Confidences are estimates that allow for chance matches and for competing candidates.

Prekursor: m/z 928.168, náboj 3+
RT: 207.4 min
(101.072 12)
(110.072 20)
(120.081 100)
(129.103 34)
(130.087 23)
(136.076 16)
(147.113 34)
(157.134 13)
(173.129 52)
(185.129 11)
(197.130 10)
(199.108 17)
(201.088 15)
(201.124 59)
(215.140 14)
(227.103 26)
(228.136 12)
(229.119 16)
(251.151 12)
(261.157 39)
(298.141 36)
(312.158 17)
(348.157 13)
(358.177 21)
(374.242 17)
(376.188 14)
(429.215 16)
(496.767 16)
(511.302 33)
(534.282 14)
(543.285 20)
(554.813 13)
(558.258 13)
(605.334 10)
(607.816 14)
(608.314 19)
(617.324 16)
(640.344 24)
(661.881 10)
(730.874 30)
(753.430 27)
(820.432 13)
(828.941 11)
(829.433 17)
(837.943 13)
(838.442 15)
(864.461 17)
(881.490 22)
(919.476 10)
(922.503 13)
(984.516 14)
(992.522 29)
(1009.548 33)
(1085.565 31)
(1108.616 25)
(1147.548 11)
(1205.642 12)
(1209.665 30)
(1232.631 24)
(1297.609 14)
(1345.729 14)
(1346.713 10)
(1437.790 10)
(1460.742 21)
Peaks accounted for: 101.072 imm Q, 110.072 imm H, 120.081 imm F, 129.103 y1-H2O, 130.087 y1-NH3, 147.113 y1, 173.129 a2, 197.130 int(LT-H2O), 201.124 b2, 215.140 int(LT), 228.136 int(VQ), 229.119 int(LD), 251.151 int(HL), 261.157 y2, 374.242 y3, 376.188 int(FLD), 496.767 y8-NH3²⁺, 511.302 y4, 534.282 b10-H2O²⁺, 543.285 b10²⁺, 554.813 y9²⁺, 605.334 y10²⁺, 607.816 b11-H2O²⁺, 608.314 b11-H2O²⁺+i, 640.344 y5, 661.881 y11²⁺, 730.874 b13²⁺, 753.430 y6, 828.941 b15-H2O²⁺, 829.433 b15-NH3²⁺, 837.943 b15²⁺, 838.442 b15²⁺+i, 864.461 y7-NH3, 881.490 y7, 984.516 b9, 992.522 y8-NH3, 1009.548 y8, 1085.565 b10, 1108.616 y9, 1209.665 y10, 1232.631 b11, 1345.729 b12, 1437.790 y12, 1460.742 b13
Rank 1: SLIGVRN[Deamidated]ENTFLDLTVQQIEHLNK (weak, 50%); SLIGVRNEN[Deamidated]TFLDLTVQQIEHLNK (weak, 45%)
These differ only in where the modification sits.
Protein match: UTP--glucose-1-phosphate uridylyltransferase (UGP2, Q16851)
Protein's organism: Homo sapiens

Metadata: Sample from Homo sapiens. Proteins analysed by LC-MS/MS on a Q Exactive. Conditions of this sample: method: Q Exactive, LC-MS/MS. The proteins had been digested by trypsin. The fragments were produced by HCD.